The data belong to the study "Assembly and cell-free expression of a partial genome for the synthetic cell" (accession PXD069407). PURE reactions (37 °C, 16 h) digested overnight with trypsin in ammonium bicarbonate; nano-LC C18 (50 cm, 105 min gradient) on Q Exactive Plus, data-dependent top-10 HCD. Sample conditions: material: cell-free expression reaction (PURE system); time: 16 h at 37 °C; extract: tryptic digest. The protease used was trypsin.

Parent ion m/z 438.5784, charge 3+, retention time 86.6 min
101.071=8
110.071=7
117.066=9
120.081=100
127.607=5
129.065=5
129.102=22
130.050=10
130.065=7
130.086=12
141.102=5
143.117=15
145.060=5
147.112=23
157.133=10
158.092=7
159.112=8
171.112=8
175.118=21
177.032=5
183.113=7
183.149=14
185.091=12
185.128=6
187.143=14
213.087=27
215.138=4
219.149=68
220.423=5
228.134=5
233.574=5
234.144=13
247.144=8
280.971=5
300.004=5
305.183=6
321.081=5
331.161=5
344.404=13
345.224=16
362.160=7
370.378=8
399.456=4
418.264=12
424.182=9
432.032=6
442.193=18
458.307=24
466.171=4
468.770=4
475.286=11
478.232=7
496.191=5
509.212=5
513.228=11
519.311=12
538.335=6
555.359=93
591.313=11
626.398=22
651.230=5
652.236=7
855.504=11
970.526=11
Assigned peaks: 101.071 [imm Q]; 120.081 [imm F]; 143.117 [internal LG-CO]; 158.092 [y1-NH3]; 171.112 [internal LG]; 175.118 [y1]; 185.091 [internal PD-CO]; 213.087 [internal PD]; 219.149 [a2]; 247.144 [b2]; 345.224 [y3]; 442.193 [internal PDTQ]; 458.307 [y4]; 513.228 [internal PDTQA]; 538.335 [y5-NH3]; 555.359 [y5]; 626.398 [y6]; 855.504 [y8]; 970.526 [y9]
Top candidate: FVPDTQAPLGIR
Probability correct: 0.99
PTMs: none; Elemental formula: C60H96N16O17; Monoisotopic mass: 1312.7139 Da; Precursor error: -0.4 ppm; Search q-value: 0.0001; Neutral mass: 1312.713 Da